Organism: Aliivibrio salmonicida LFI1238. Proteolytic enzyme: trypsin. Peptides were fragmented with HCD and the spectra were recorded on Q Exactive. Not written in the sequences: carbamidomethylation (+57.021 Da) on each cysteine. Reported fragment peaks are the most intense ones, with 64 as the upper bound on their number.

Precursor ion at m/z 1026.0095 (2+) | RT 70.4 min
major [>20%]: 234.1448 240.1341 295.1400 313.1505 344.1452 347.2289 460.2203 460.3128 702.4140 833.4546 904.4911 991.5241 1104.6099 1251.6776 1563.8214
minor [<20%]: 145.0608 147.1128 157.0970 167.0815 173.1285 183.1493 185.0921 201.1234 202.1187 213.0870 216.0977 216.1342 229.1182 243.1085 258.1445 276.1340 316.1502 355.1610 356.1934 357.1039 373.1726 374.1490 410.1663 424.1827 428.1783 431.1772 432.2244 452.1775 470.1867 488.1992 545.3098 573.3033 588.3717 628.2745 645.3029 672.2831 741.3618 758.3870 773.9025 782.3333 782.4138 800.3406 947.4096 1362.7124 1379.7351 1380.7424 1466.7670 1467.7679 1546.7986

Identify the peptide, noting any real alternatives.
GSLDDPSQFLSAMNQLLSK
Confidence in the match: 0.99
Also possible: none found

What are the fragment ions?
m/z 145.0608: b2
m/z 147.1128: y1
m/z 157.0970: PS-CO internal
m/z 167.0815: PS-H2O internal
m/z 173.1285: SL-CO internal
m/z 185.0921: PS internal
m/z 201.1234: SL internal
m/z 213.0870: DP internal
m/z 216.0977: SQ internal
m/z 216.1342: y2-H2O
m/z 229.1182: LD internal
m/z 234.1448: y2
m/z 240.1341: b3-H2O
m/z 243.1085: NQ internal
m/z 258.1445: b3
m/z 276.1340: QF internal
m/z 295.1400: PSQ-H2O internal
m/z 313.1505: PSQ internal
m/z 316.1502: SLD internal
m/z 344.1452: LDD internal
m/z 347.2289: y3
m/z 355.1610: b4-H2O
m/z 356.1934: NQL internal
m/z 373.1726: b4
m/z 374.1490: MNQ internal
m/z 428.1783: DPSQ internal
m/z 431.1772: SLDD internal
m/z 460.2203: PSQF internal
m/z 460.3128: y4
m/z 470.1867: b5-H2O
m/z 488.1992: b5
m/z 573.3033: PSQFL internal
m/z 588.3717: y5
m/z 672.2831: b7
m/z 702.4140: y6
m/z 773.9025: y14-NH3^2
m/z 782.3333: b8-H2O
m/z 782.4138: y14^2
m/z 800.3406: b8
m/z 833.4546: y7
m/z 904.4911: y8
m/z 947.4096: b9
m/z 991.5241: y9
m/z 1104.6099: y10
m/z 1251.6776: y11
m/z 1362.7124: y12-NH3
m/z 1379.7351: y12
m/z 1380.7424: y12 13C
m/z 1466.7670: y13
m/z 1467.7679: y13 13C
m/z 1546.7986: y14-NH3
m/z 1563.8214: y14

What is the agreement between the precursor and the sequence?
That is an error of +0.2 ppm, since the calculated m/z is 1026.0093.

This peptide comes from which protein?
Chaperone protein HtpG (htpG, B6EHJ9), residues 614 to 632.